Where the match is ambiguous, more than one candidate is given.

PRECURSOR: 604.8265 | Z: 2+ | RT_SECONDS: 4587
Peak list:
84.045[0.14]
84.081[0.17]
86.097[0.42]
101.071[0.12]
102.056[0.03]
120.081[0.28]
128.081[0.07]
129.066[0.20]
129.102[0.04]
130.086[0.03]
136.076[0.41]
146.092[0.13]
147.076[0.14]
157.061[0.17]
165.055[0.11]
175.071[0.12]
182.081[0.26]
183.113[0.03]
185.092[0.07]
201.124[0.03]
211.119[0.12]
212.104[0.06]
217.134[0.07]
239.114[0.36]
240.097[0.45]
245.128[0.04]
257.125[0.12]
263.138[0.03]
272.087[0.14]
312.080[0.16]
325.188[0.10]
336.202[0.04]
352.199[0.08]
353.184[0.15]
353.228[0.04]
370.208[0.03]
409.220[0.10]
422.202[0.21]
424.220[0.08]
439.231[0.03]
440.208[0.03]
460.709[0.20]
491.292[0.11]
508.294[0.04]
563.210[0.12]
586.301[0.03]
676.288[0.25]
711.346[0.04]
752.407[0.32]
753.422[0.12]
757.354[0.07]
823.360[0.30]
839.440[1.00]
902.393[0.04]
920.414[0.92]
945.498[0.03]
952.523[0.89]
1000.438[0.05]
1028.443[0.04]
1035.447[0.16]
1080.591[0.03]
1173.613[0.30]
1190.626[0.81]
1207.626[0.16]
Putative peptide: QQLSFPVRAY
How sure: 0.99
PTMs: none | Monoisotopic mass: 1207.6350 Da | Share of listed intensity explained: 48% | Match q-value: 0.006 | Protein: Membrane-bound transcription factor site-2 protease (MBTPS2, O43462) | Organism: Homo sapiens | Neutral mass: 1207.638 Da | Stretches of unproven order: F5-P6, R8-A9
Peak labels:
  84.05 imm(Q-17)
  86.10 imm(L/I)
  101.07 a_1
  120.08 imm(F)
  136.08 imm(Y)
  182.08 y_1
  183.11 int. LS-18
  201.12 int. LS
  217.13 int. FP-28
  239.11 b_2-18
  240.10 b_2-17
  245.13 int. FP
  257.13 b_2
  352.20 b_3-18
  353.18 b_3-17
  353.23 int. PVR
  370.21 b_3
  409.22 y_3
  439.23 b_4-18
  440.21 b_4-17
  508.29 y_4
  586.30 b_5-18
  752.41 y_6
  839.44 y_7
  952.52 y_8
  1080.59 y_9

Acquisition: Sample: Homo sapiens. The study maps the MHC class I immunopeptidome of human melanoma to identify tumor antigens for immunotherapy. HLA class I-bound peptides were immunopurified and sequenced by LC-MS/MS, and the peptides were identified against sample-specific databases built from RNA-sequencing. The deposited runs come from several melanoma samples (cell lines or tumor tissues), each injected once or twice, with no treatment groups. Experimental condition: extract: MHC class I immunoprecipitated peptides. Proteolytic digestion was not part of the sample preparation. The instrument was orbitrap.